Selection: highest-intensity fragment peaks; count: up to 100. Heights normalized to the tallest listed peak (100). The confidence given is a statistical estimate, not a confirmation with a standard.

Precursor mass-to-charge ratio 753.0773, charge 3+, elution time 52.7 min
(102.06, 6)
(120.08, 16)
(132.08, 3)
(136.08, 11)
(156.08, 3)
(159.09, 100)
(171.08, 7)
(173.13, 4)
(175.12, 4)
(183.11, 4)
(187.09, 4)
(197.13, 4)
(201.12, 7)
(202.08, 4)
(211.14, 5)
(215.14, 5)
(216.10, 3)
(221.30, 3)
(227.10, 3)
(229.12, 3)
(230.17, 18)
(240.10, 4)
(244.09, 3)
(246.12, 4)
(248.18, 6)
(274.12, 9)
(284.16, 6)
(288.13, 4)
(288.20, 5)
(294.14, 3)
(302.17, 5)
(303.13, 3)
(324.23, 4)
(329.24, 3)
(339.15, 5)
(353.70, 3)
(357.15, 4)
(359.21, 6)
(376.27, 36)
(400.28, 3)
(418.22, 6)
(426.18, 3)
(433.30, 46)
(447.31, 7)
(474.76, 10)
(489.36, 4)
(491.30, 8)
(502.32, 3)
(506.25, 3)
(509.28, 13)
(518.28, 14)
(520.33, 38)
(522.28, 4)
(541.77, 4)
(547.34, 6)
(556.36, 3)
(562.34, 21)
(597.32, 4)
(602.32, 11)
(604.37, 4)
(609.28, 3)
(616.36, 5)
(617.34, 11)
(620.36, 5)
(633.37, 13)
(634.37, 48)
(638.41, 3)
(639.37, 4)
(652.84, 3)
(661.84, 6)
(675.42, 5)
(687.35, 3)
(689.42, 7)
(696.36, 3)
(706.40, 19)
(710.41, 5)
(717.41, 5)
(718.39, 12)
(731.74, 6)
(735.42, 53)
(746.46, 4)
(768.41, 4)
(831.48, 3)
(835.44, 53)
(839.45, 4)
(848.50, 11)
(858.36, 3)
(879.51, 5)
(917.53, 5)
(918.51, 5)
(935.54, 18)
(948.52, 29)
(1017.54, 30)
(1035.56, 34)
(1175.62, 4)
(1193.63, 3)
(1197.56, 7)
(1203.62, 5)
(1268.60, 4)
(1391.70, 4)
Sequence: (+229.16)-EYLAEISWTSLTNSGK(+229.16)
Certainty: 99%
Monoisotopic mass: 2256.2044 Da
Intensity explained: 68%
Source protein: DUF4198 domain-containing protein (DQK91_18590, A0A6P1ZCS2)
Residues: 81-96
Neutral mass: 2256.210 Da
Fragment annotation: Imm-E 102.06; Imm-Y 136.08; Imm-W 159.09; int. IS-CO 173.13; int. IS-H2O 183.11; int. LT-H2O 197.13; int. IS 201.12; int. NS 202.08; int. LT 215.14; int. TN 216.10; tag ion 230.17; int. SW-CO 246.12; int. SW 274.12; int. TSL-H2O 284.16; int. WT 288.13; int. TSL 302.17; int. TNS 303.13; b1 359.21; y1 376.27; y2 433.30; y3-H2O 502.32; y3 520.33; b2 522.28; y4-H2O 616.36; b3-H2O 617.34; y4 634.37; b4 706.40; y5-H2O 717.41; y5-NH3 718.39; y5 735.42; y6-NH3 831.48; b5 835.44; y6 848.50; y7-H2O 917.53; y7-NH3 918.51; y7 935.54; b6 948.52; b7-H2O 1017.54; b7 1035.56; b8-H2O 1203.62; b10-H2O 1391.70

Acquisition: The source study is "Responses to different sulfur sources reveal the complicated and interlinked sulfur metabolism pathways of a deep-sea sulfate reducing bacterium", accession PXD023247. The analysed material came from Oceanidesulfovibrio marinus. Recorded for this sample: run type: fraction series; strain: CS1; material: cells. Enzyme used for proteolysis: trypsin. The fragmentation method was HCD, and the measurements were made on Q Exactive Plus.